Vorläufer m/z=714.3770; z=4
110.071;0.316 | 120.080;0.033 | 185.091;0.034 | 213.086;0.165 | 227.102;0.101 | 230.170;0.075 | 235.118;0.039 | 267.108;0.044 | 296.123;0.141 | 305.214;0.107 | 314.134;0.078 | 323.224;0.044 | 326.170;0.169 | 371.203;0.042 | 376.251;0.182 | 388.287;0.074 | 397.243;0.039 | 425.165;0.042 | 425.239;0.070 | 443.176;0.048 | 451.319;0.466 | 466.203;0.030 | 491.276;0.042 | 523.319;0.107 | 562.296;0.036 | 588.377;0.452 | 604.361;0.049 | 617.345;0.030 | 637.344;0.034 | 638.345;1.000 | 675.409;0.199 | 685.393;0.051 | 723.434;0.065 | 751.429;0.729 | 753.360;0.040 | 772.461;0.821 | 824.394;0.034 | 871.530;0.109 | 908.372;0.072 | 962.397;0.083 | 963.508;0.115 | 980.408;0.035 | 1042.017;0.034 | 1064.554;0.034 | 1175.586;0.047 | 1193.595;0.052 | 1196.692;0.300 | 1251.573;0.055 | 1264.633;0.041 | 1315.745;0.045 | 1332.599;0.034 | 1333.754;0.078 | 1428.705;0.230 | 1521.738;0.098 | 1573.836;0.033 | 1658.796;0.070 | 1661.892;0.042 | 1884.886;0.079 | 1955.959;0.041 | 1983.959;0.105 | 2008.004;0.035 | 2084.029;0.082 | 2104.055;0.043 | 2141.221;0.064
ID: (+304.21)-AFDLPDTEAQEHPEVVPSHK(+304.21)
Posterior probability: 99%
Could also be: none
Modified residues: a TMTpro tag on the N-terminus and a TMTpro tag on K20; Precursor error: -0.2 ppm; Intensity explained: 84%; Protein's organism: Mus musculus; Measured neutral mass: 2853.479 Da
Assigned peaks:
638.345  b3
772.461  y4
751.429  b4
451.319  y1
588.377  y2
110.071  H immonium
1196.692  y8
675.409  y3
376.251  b1
326.170  internal DLP
213.086  internal PD
296.123  internal PDT-H2O
963.508  b6
871.530  y5
523.319  b2
305.214  whole tag
1983.959  b15
227.102  internal PE
1521.738  b11
1884.886  b14
314.134  internal PDT
1333.754  y9
425.239  internal PEVV
1658.796  b12
723.434  a4
1193.595  b8
443.176  internal PDTE
1175.586  b8-H2O
1315.745  y9-H2O
267.108  internal EH
2104.055  y16
1661.892  y12
1955.959  a15
1264.633  b9
235.118  internal HP
1064.554  b7
185.091  internal PS
1042.017  b16++
1573.836  y11-NH3
120.080  F immonium
466.203  internal AQEH

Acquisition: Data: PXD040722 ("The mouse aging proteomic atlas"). Taxonomy: Mus musculus. Sample conditions: strain: C57BL/6J; genotype: wild type; mixed in run: ages 6, 15, 24 and 30 months. The protease here was trypsin. Data were collected on Orbitrap Fusion Lumos.